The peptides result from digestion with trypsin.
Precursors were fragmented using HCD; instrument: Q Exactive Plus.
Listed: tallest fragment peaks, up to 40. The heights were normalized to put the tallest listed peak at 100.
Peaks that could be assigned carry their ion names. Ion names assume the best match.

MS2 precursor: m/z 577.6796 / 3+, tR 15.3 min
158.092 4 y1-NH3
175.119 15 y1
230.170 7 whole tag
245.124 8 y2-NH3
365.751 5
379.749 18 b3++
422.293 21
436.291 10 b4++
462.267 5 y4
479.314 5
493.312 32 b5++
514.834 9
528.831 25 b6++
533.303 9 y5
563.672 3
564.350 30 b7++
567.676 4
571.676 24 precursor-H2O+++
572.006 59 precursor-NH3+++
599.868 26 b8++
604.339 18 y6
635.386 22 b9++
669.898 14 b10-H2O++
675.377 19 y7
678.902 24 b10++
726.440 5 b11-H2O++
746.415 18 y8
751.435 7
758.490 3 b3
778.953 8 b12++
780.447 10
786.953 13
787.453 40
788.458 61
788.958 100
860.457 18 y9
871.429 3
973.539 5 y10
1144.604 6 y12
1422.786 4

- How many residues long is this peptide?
  Length: 13 residues.

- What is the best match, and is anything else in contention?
  1. (+229.16)-K(+229.16)GNLNAAAASLSR (very high)

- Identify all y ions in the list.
  y1, y4, y5, y6, y7, y8, y9, y10 and y12.